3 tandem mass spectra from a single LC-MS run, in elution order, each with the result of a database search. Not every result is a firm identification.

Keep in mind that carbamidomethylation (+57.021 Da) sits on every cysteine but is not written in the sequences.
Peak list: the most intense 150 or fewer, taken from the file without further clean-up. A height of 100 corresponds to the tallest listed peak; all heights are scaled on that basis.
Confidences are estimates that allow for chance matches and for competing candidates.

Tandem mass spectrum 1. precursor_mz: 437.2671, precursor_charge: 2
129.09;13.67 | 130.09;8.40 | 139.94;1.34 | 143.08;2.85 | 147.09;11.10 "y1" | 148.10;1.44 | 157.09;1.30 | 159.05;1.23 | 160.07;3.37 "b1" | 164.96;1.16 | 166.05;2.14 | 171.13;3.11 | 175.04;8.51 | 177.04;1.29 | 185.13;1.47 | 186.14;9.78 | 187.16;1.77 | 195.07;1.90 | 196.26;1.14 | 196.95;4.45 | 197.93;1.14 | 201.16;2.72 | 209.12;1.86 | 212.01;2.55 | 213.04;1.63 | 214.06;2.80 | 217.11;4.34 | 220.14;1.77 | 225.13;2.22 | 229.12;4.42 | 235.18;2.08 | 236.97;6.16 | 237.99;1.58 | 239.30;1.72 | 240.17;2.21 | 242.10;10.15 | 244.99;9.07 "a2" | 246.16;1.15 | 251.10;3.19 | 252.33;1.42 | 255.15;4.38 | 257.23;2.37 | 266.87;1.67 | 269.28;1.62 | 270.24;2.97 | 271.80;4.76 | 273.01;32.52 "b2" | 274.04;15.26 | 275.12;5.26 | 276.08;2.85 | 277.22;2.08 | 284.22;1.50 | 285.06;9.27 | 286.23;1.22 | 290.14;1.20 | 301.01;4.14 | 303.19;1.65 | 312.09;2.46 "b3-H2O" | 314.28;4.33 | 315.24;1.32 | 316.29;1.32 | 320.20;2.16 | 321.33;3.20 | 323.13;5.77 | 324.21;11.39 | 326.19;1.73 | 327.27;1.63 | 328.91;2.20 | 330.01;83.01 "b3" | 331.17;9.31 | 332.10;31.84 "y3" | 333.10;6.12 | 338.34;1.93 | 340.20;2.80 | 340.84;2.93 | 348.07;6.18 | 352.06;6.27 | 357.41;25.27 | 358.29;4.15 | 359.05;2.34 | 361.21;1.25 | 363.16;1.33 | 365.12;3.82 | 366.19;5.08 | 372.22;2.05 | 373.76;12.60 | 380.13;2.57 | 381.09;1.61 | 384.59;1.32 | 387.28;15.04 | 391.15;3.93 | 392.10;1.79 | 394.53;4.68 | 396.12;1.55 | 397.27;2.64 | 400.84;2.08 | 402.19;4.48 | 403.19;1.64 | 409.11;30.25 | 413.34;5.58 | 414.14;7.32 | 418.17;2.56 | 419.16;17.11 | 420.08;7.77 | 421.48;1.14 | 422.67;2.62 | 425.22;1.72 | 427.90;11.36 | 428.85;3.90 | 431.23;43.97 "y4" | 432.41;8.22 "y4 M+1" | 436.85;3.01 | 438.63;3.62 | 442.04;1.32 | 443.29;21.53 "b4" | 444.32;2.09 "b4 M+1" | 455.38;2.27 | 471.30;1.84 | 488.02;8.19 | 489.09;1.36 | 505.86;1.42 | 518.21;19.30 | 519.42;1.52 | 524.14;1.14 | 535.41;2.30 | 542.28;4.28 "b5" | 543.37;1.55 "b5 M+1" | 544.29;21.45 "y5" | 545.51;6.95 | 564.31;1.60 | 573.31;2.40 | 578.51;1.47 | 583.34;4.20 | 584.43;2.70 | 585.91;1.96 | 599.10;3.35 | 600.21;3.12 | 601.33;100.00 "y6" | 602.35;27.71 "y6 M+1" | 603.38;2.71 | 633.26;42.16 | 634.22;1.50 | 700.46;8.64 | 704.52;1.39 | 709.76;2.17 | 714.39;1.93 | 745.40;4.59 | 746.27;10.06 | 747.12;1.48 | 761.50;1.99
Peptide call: (+27.99)-MIGLVGKK
How sure: high
Error: +4.9 ppm; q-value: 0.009; Protein match: Large ribosomal subunit protein uL3 (rplC, P60440); Protein positions: 1-8; Organism: Escherichia coli; Precursor neutral mass: 872.520 Da

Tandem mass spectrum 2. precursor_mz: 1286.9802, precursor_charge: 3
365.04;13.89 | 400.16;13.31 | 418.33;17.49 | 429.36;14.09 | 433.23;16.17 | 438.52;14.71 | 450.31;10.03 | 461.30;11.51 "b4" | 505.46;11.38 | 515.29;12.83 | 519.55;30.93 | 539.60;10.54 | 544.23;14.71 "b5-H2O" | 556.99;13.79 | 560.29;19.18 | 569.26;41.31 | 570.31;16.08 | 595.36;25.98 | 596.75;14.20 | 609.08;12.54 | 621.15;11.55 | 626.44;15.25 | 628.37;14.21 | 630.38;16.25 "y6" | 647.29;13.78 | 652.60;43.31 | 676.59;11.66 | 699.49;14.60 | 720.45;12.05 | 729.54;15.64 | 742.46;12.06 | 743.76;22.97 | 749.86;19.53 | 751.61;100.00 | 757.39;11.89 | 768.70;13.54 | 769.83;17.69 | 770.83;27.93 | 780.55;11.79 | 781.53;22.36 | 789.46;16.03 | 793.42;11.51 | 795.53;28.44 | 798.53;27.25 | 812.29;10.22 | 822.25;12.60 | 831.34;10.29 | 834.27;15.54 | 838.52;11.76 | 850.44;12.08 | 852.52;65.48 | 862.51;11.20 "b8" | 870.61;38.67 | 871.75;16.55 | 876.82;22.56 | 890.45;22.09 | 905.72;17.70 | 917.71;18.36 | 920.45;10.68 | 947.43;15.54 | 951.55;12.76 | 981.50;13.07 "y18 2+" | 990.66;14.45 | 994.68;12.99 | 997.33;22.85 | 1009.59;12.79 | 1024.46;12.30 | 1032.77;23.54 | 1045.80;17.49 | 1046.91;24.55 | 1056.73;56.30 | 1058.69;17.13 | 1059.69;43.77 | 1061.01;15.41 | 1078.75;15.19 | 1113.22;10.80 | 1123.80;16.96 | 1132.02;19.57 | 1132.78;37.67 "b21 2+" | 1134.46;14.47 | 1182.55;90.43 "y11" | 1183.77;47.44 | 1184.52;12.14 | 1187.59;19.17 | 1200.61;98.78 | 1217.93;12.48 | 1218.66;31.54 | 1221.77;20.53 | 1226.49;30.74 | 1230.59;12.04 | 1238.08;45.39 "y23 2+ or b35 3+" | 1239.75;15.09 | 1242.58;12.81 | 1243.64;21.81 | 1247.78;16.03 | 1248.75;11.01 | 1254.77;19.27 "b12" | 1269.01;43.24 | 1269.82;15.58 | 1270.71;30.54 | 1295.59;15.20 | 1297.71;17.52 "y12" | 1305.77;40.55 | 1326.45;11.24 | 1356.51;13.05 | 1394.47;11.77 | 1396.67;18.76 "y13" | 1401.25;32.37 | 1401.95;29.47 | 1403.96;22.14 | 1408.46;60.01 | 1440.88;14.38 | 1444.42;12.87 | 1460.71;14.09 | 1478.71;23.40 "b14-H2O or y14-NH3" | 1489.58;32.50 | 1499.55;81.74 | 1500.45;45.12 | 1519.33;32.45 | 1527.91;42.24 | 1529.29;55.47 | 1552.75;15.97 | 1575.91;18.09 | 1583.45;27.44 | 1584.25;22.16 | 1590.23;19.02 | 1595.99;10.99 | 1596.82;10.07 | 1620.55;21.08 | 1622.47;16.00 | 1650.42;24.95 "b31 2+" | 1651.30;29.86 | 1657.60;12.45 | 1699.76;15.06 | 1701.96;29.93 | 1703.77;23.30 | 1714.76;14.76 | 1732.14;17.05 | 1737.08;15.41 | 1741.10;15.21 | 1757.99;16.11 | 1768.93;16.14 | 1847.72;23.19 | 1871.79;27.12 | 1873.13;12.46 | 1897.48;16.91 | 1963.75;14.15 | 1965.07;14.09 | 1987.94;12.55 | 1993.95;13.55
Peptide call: FLAETDQGPVPVEITAVEDDHVVVDGNHMLAGQNLK selected as M+1
How sure: low
Also possible: FLAETDQGPVPVEITAVEDDHVVVDGN(+0.98)HMLAGQNLK (very low); FLAETDQGPVPVEITAVEDDHVVVDGNHMLAGQN(+0.98)LK (very low)
Precursor neutral mass: 3857.919 Da (M+1 peak)

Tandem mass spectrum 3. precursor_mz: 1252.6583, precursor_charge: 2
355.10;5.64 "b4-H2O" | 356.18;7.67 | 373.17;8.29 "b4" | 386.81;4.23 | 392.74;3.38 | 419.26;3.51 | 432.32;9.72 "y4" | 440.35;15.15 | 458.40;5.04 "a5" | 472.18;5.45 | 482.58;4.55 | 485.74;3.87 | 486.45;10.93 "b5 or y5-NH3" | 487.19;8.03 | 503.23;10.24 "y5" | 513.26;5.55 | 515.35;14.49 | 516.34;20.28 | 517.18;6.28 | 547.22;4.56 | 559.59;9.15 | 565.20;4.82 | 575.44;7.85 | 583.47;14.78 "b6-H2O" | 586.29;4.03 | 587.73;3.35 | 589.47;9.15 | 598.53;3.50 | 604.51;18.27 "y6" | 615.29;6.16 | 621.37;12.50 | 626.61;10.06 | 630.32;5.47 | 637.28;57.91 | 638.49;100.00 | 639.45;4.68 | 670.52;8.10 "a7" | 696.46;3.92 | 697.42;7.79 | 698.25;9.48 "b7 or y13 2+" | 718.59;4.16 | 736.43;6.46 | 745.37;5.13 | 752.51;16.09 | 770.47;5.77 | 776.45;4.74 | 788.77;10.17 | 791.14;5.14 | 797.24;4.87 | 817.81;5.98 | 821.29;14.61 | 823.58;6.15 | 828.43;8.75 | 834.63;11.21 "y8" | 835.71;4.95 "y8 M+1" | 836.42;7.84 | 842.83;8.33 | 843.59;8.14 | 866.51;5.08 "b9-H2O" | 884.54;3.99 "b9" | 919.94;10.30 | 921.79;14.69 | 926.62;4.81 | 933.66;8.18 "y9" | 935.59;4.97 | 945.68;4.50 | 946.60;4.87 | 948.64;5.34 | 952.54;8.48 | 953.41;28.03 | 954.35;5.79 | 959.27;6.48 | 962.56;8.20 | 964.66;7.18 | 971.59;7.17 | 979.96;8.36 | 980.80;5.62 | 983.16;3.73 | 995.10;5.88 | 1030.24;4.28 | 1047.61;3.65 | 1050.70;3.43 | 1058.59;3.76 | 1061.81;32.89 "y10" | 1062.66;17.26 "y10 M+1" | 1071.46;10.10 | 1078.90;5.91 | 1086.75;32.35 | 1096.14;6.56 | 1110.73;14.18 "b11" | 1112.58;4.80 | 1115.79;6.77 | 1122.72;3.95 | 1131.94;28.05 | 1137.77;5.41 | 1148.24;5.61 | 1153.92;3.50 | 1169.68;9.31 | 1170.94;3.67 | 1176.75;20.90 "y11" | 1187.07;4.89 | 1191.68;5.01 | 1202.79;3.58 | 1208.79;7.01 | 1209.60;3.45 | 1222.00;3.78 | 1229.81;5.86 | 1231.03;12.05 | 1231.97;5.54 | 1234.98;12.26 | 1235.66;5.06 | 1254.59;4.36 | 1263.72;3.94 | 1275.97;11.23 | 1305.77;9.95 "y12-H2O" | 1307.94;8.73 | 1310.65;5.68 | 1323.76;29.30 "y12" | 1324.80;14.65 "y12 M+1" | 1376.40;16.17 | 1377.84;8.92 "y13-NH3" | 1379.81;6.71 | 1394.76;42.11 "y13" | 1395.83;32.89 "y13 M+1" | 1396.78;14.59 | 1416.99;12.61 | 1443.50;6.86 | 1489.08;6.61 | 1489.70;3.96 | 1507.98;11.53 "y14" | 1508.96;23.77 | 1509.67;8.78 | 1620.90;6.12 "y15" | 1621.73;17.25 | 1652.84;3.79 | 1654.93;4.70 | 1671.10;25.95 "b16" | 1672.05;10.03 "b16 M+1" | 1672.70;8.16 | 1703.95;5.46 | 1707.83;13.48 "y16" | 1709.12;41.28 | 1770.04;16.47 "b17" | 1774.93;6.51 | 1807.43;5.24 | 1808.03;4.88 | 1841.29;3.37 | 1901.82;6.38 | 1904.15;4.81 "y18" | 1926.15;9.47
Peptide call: (+27.99)-DATGIDPVSLIAFDKVVMTADAVK
How sure: high
Error: +5.6 ppm; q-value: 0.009; Protein match: Large ribosomal subunit protein uL4 (rplD, P60725); Protein positions: 171-194; Organism: Escherichia coli; Precursor neutral mass: 2503.302 Da

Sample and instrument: The sample was taken from Escherichia coli. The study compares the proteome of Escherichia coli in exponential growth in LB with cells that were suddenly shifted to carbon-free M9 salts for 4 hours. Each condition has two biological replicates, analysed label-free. Conditions of this sample: material: cells. Proteolysis: trypsin. The peptide ions were fragmented by CID; the mass spectrometer was LTQ Orbitrap Elite. Low-resolution MS/MS; allow 0.5 m/z on fragment masses.